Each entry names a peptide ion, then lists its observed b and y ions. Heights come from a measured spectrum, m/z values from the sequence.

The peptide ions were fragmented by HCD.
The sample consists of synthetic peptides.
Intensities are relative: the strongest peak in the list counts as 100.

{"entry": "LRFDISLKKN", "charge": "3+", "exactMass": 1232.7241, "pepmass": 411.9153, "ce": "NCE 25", "mz_array": [195.129,251.671,261.156,266.648,270.192,295.187,323.190,351.729,366.706,389.251,409.243,417.261,482.777,502.335,532.288,551.343,589.367,645.372,702.451,732.404,817.478,845.488,973.583], "intensity_array": [1,3,8,10,2,14,1,40,6,12,1,1,2,16,100,7,30,20,1,8,1,4,3], "annotation": ["y3 2+","y4 2+","y2","b4 2+","b2","y5 2+","b5 2+","y6 2+","b6 2+","y3","y7 2+","b3","y8 2+","y4","b4","b9 2+","y5","b5","y6","b6","y7","b7","b8"]}

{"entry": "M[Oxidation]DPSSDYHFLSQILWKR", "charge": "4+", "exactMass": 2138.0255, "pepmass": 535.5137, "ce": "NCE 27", "mz_array": [175.119,263.070,443.259,489.293,497.614,522.322,535.956,564.967,593.977,595.856,602.377,626.328,649.213,664.385,664.671,712.793,715.461,745.917,769.335,846.946,890.462,930.552,1043.636], "intensity_array": [4,23,5,11,20,3,10,5,11,12,10,100,3,4,5,2,3,5,2,5,13,3,2], "annotation": ["y1","b2","y10 3+","y3","y11 3+","y8 2+","y12 3+","y13 3+","y14 3+","y9 2+","y4","y15 3+","b6","y10 2+","y16 3+","b12 2+","y5","y11 2+","b13 2+","y13 2+","y14 2+","y7","y8"]}

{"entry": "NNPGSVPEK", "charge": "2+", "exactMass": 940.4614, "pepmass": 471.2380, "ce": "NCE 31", "mz_array": [147.113,229.093,357.195,373.208,472.277,616.330,713.383], "intensity_array": [20,30,71,88,17,17,100], "annotation": ["y1","b2","y7 2+","y3","y4","y6","y7"]}